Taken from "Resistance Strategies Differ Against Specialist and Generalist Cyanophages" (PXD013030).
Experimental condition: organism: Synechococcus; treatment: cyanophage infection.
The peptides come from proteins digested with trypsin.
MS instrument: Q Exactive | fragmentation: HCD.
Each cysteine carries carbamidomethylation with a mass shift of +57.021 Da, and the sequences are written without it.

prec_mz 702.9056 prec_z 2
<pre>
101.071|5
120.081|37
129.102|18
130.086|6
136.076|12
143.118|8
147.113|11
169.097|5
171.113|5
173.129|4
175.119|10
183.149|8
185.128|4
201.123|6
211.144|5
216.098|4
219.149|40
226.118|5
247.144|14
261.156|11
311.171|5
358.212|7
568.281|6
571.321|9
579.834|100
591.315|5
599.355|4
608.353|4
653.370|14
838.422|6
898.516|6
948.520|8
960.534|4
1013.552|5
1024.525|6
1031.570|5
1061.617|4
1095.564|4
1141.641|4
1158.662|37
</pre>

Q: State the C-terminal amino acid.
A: Lysine, K.

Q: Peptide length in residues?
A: A total of 12 residues.

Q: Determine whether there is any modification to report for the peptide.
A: Modifications to report: none.

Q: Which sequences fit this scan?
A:
  VFPISRPSLFNK (0.98)

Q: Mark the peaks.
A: 147.113 -> y1 +K, 261.156 -> y2 +N, 948.520 -> y8, 1061.617 -> y9 +I, 1158.662 -> y10 +P, 579.834 -> y10 2+, 653.370 -> y11 2+ +F, 247.144 -> b2 +VF, 129.102 -> y1-H2O, 130.086 -> y1-NH3, 591.315 -> y5-NH3, 1141.641 -> y10-NH3, 571.321 -> y10-NH3 2+, 219.149 -> a2, 173.129 -> IS-CO internal, 183.149 -> PI-CO internal, 201.123 -> IS internal, 211.144 -> PI internal, 358.212 -> FPI internal, 120.081 -> imm. F

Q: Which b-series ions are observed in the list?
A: b2.

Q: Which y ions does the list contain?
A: y1, y2, y8, y9, y10 and y11.